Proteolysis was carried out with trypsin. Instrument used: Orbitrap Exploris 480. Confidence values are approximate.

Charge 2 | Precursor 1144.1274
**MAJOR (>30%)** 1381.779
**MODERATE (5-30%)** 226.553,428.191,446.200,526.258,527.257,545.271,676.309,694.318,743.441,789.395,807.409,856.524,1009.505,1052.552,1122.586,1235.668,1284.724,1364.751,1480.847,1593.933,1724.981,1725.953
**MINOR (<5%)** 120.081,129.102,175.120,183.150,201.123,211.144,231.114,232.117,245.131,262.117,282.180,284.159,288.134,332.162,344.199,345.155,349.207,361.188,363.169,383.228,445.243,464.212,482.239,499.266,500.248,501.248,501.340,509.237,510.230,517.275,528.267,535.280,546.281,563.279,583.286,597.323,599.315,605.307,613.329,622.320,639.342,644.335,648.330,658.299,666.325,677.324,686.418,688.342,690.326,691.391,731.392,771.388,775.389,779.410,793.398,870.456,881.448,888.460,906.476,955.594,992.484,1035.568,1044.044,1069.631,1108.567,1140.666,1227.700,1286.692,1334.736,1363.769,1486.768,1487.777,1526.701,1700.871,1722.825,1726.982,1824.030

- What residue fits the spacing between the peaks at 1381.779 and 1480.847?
  Peak-to-peak difference 99.068; matches valine (V), residue mass 99.068.

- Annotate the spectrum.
  y5 (501.340) | y7 +GQ (686.418) | y8 +G (743.441) | y9 +I (856.524) | y10 +V (955.594) | y11 +N (1069.631) | y12 +A (1140.666) | y13 +S (1227.700) | y14 +G (1284.724) | y15 +P (1381.779) | y15^2 (691.391) | y16 +V (1480.847) | y17 +I (1593.933) | y18 +M (1724.981) | y19 +V (1824.030) | b3 +GGF (262.117) | b4 +T (363.169) | b5 +T (464.212) | b6 +V (563.279) | b7 +M (694.318) | b8 +I (807.409) | b9 +V (906.476) | y1-H2O (129.102) | y15-H2O (1363.769) | y15-NH3 (1364.751) | b4-H2O (345.155) | b5-H2O (446.200) | b6-H2O (545.271) | b7-H2O (676.309) | b8-H2O (789.395) | b9-H2O (888.460) | a7 (666.325) | a8 (779.410) | internal TV (201.123) | internal VM (231.114) | internal MI (245.131) | internal TVM (332.162) | internal VMI (344.199) | internal PGSANV (526.258) | immonium F (120.081)

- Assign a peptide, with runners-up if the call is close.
  1. GGFTTVMIVPGSANVIGGQGAIIK, 99%

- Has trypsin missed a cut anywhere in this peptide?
  Zero missed sites.

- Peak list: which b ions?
  b3, b4, b5, b6, b7, b8 and b9.

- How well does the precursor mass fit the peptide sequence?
  The calculated m/z comes out at 1144.1276, for an error of -0.1 ppm.